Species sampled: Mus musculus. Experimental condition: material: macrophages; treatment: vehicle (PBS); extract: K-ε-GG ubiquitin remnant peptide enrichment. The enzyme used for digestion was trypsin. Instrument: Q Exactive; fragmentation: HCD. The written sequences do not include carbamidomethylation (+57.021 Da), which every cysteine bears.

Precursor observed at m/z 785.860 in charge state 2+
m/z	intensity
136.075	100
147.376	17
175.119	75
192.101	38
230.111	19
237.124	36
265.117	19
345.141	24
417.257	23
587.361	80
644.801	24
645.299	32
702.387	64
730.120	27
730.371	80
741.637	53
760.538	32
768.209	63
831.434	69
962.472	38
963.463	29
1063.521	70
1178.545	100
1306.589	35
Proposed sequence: YTQDTMEDAVK[GG]R
Probability correct: 0.99
Elemental formula: C64H103N19O25S | Backbone bonds with an ion: 9 of 11 | Protein match: von Willebrand factor A domain-containing protein 5A (Vwa5a, Q99KC8) | Protein's organism: Mus musculus
Fragment annotation: {"imm(Y)": 136.08, "y1": 175.12, "a2": 237.12, "b2": 265.12, "internal-TQD": 345.14, "y2": 417.26, "y4": 587.36, "y10-H2O(2+)": 644.80, "y10-NH3(2+)": 645.30, "y5": 702.39, "y6": 831.43, "y7": 962.47, "y8": 1063.52, "y9": 1178.55, "y10": 1306.59}